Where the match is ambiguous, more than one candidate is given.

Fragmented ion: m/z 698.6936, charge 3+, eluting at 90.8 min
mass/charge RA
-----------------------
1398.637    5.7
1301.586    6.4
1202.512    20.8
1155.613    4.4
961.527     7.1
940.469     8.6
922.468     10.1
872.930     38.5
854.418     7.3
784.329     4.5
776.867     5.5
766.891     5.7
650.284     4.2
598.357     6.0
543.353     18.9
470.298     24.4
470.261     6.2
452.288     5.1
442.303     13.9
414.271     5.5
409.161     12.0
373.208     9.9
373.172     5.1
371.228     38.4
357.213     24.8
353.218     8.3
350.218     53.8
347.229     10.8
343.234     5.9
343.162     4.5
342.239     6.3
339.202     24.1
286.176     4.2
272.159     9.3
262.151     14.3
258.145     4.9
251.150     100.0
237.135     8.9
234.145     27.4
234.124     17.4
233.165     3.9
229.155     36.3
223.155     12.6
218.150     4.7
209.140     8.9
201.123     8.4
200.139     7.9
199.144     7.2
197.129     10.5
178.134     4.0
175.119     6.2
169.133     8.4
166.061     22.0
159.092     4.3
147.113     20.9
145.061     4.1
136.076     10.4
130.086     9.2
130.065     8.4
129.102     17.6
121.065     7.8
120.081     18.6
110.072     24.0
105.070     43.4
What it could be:
1) LHVPDTFEGHFDGVPVISK (confidence 99%)
Elemental formula: C97H144N24O28; Monoisotopic mass: 2093.0582 Da; Share of listed intensity explained: 43%; Protein: Inter-alpha-trypsin inhibitor heavy chain H2 (ITIH2, P19823)
Annotation:
* 147.113 = y1
* 234.145 = y2
* 347.229 = y3
* 543.353 = y5
* 961.527 = y9
* 1155.613 = y11
* 766.891 = y14++
* 872.930 = y16++
* 922.468 = y17++
* 251.150 = b2
* 350.218 = b3
* 129.102 = y1-H2O
* 130.086 = y1-NH3
* 223.155 = a2
* 353.218 = GVPV internal
* 110.072 = immonium H
* 120.081 = immonium F

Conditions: Sample: Homo sapiens. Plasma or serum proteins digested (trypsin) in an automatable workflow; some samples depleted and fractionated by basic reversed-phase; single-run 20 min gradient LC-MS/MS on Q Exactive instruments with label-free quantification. The sample: extract: depleted plasma, basic reversed-phase peptide fraction; fraction: 2. Fragmentation type: HCD.